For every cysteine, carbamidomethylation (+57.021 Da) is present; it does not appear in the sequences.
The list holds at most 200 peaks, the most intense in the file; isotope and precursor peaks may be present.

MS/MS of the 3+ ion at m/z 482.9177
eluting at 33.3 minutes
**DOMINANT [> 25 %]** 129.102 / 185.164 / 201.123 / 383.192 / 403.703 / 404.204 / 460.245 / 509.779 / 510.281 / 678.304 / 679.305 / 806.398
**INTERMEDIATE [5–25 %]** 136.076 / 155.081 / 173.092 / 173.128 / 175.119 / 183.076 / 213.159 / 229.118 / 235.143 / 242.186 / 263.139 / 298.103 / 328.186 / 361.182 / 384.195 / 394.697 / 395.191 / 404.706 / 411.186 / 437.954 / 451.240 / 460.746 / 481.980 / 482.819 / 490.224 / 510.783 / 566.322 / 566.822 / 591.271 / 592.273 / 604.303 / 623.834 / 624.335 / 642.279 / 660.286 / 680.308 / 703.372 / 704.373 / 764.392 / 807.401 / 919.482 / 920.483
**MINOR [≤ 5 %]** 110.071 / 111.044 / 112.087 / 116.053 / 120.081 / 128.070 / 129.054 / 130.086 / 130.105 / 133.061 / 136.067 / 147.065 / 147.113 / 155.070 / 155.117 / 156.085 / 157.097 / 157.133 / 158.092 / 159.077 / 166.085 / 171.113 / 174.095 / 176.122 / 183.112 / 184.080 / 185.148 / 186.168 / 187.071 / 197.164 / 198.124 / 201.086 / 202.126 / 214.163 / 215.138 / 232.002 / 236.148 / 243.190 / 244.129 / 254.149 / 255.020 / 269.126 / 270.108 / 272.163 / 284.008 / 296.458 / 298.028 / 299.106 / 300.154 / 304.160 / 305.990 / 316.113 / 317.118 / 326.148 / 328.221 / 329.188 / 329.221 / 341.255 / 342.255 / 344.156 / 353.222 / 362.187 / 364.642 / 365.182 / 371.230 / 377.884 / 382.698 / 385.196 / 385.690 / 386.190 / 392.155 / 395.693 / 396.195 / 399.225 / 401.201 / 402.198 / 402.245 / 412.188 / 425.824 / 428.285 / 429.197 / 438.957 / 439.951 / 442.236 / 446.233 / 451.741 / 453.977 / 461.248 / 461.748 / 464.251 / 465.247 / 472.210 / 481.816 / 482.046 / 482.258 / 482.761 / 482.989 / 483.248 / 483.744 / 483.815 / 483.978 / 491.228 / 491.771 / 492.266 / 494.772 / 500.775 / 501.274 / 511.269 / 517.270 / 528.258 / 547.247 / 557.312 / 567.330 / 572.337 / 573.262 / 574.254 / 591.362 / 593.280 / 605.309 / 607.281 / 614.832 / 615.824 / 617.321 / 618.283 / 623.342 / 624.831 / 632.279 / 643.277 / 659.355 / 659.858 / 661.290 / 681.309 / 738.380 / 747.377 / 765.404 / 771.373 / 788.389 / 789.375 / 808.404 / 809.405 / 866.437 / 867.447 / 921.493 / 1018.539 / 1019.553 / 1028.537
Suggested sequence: EADIVIKSTEGER (0.99)
Mods: none; Theoretical neutral mass: 1445.7362 Da; Intensity explained: 70%; Protein: RNA polymerase II-associated protein 3 (RPAP3, Q9H6T3); Residues: 258-270; Residues the ladder does not order: none
Ions assigned:
  112.087 immonium R-NH3
  158.092 y_1-NH3
  159.077 int(AD-CO)
  173.092 a_2
  174.095 a_2 isotope
  175.119 y_1
  176.122 y_1 isotope
  183.076 b_2-H2O
  184.080 b_2-H2O isotope
  185.164 int(IV-CO)
  186.168 int(IV-CO) isotope
  187.071 int(AD)
  201.086 b_2
  201.123 int(DI-CO)
  202.126 int(DI-CO) isotope
  213.159 int(IV)
  214.163 int(IV) isotope
  229.118 int(DI)
  242.186 int(IK)
  243.190 int(IK) isotope
  298.103 b_3-H2O
  299.106 b_3-H2O isotope
  300.154 int(ADI)
  304.160 y_2
  316.113 b_3
  317.118 b_3 isotope
  328.186 int(DIV)
  329.188 int(DIV) isotope
  341.255 int(VIK)
  344.156 y_3-NH3
  361.182 y_3
  362.187 y_3 isotope
  377.884 y_10+++
  394.697 y_7-H2O++
  395.191 y_7-NH3++
  395.693 y_7-NH3++ isotope
  396.195 y_7-NH3++ 2nd isotope
  399.225 int(ADIV)
  401.201 a_4
  403.703 y_7++
  404.204 y_7++ isotope
  404.706 y_7++ 2nd isotope
  411.186 b_4-H2O
  412.188 b_4-H2O isotope
  428.285 int(VIKS)
  429.197 b_4
  451.240 y_8-H2O++
  451.741 y_8-H2O++ isotope
  460.245 y_8++
  460.746 y_8++ isotope
  461.248 y_8++ 2nd isotope
  461.748 y_8++ 3rd isotope
  472.210 y_4-H2O
  490.224 y_4
  491.228 y_4 isotope
  500.775 y_9-H2O++
  501.274 y_9-H2O++ isotope
  509.779 y_9++
  510.281 y_9++ isotope
  510.783 y_9++ 2nd isotope
  557.312 y_10-H2O++
  566.322 y_10++
  566.822 y_10++ isotope
  573.262 y_5-H2O
  591.271 y_5
  592.273 y_5 isotope
  593.280 y_5 2nd isotope
  614.832 y_11-H2O++
  623.342 b_6-H2O
  623.834 y_11++
  624.335 y_11++ isotope
  624.831 y_11++ 2nd isotope
  659.355 y_12++
  659.858 y_12++ isotope
  678.304 y_6
  679.305 y_6 isotope
  680.308 y_6 2nd isotope
  681.309 y_6 3rd isotope
  788.389 y_7-H2O
  789.375 y_7-NH3
  806.398 y_7
  807.401 y_7 isotope
  808.404 y_7 2nd isotope
  809.405 y_7 3rd isotope
  919.482 y_8
  920.483 y_8 isotope
  921.493 y_8 2nd isotope

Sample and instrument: Biological source: Homo sapiens. The enzyme used for digestion was trypsin. Frag. method: HCD.